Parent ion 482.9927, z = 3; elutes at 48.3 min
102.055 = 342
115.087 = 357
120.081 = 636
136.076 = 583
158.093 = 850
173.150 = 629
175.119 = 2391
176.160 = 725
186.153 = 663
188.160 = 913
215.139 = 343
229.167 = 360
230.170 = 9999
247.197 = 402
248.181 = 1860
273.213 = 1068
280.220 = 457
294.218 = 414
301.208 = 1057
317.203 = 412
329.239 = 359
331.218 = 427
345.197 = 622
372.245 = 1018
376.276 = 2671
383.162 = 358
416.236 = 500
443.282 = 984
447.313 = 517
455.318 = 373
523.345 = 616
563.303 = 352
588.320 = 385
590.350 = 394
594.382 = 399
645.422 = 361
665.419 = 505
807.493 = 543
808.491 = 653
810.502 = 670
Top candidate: (tmt)-K(tmt)LTGNVK(tmt), possible; else (tmt)-AAAK(tmt)LSAK(tmt), unlikely; else (tmt)-IK(tmt)TAQAK(tmt), unlikely
Precursor neutral mass: 1445.956 Da
Peak labels for the first candidate: 230.170 cleaved tag, 294.218 b1++, 376.276 y1

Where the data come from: Digestion was done with trypsin. Measured on Q Exactive HF (HCD).